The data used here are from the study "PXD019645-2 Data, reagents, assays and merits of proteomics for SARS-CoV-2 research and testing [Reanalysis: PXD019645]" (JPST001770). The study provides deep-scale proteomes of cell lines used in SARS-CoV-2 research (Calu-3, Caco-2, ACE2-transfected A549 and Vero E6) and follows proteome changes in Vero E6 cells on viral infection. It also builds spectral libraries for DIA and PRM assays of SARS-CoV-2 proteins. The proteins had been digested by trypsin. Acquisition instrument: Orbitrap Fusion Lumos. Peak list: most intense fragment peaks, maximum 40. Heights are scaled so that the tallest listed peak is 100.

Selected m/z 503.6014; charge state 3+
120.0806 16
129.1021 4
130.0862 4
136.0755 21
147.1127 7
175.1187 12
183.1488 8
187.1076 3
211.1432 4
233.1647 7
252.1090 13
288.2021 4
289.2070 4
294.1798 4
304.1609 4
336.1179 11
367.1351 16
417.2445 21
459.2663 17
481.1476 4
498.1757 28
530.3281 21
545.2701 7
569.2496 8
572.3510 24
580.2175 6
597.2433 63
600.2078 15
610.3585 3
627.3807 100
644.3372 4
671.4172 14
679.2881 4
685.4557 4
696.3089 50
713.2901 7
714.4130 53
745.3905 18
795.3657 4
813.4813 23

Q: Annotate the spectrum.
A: 175.12 -> y1, 304.16 -> y2, 417.24 -> y3, 530.33 -> y4, 627.38 -> y5, 714.41 -> y6, 813.48 -> y7, 252.11 -> b2, 367.14 -> b3, 498.18 -> b4, 597.24 -> b5, 696.31 -> b6, 610.36 -> y5-NH3, 481.15 -> b4-NH3, 580.22 -> b5-NH3, 679.29 -> b6-NH3, 569.25 -> a5, 183.15 -> internal PI-CO, 187.11 -> internal VS, 211.14 -> internal PI

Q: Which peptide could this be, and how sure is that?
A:
1. NHDMVVVSPILER | almost certain

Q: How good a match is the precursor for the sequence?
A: Theoretical m/z = 503.6012, thus error = +0.4 ppm.